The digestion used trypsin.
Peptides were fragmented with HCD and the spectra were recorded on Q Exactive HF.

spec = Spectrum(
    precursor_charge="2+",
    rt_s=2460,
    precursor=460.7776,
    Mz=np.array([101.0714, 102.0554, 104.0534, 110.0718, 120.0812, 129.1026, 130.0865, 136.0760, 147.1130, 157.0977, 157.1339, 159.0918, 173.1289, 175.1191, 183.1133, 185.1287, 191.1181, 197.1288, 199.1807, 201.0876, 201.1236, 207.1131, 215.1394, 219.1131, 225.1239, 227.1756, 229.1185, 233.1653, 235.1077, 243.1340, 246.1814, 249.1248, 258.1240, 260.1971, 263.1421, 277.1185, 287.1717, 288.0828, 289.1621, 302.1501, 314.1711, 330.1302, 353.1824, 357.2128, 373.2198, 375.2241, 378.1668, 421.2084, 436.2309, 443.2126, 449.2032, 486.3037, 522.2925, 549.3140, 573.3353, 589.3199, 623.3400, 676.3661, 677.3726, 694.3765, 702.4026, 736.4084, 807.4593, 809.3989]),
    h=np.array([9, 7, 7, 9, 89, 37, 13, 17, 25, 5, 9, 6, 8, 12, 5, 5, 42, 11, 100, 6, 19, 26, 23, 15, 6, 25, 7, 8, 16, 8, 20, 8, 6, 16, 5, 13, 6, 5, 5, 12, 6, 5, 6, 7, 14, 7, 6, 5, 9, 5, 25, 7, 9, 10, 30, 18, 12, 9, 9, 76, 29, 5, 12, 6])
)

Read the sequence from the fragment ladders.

The precursor m/z of 460.7776 at charge 2+ translates to a neutral mass of 919.541 Da.

We read the y series from the C-terminus, starting from water plus a proton (19.018):
y1 147.1130: +128.0952 = K
y2 246.1814: +99.0684 = V
y3 375.2241: +129.0427 = E
y4 522.2925: +147.0684 = F
y5 623.3400: +101.0475 = T
y6 694.3765: +71.0365 = A
y7 807.4593: +113.0828 = L/I
MH+ exceeds the last y ion by 113.09, corresponding to L/I

Record: peptide LIATFEVK, matched; mass 919.538 Da, calculated. The mass differences alone cannot distinguish L from I.

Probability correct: 0.99
Annotation:
199.1807	a2
120.0812	imm F
694.3765	y6
129.1026	y1-H2O
147.1130	y1
449.2032	int ATFE
227.1756	b2
246.1814	y2
201.1236	int EV-CO
130.0865	y1-NH3
277.1185	int FE
623.3400	y5
807.4593	y7
676.3661	y6-H2O
522.2925	y4
157.1339	int IA-CO
249.1248	int TF
357.2128	y3-H2O
102.0554	imm E
375.2241	y3
229.1185	int EV
378.1668	int TFE
185.1287	int IA